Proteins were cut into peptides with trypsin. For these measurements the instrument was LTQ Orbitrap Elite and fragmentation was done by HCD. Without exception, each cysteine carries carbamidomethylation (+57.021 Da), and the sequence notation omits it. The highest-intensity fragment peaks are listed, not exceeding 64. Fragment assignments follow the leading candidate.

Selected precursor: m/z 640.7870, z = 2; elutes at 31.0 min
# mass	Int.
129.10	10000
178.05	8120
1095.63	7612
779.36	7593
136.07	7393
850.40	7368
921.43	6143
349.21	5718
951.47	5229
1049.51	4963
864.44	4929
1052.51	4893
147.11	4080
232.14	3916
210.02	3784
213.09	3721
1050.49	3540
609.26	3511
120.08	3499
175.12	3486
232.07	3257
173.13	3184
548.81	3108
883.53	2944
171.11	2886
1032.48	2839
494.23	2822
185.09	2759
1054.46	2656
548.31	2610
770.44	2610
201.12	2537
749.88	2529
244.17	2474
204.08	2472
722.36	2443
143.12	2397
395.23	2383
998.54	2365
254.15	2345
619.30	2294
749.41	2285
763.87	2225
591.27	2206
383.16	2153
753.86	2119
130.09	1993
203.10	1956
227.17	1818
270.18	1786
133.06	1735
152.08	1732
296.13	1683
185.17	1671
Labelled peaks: 175.12 y1; 232.14 y2; 494.23 y4; 609.26 y5; 779.36 y7; 850.40 y8; 921.43 y9; 1049.51 y10; 232.07 b2; 1032.48 y10-NH3; 204.08 a2; 120.08 immonium F
Candidate: ACQAAGIDFDGR
Estimated probability: 0.99
Mods: only the fixed ones | Formula: C52H81N17O19S | Theoretical neutral mass: 1279.5615 Da | Mass error: -1.6 ppm | Measured neutral mass: 1279.559 Da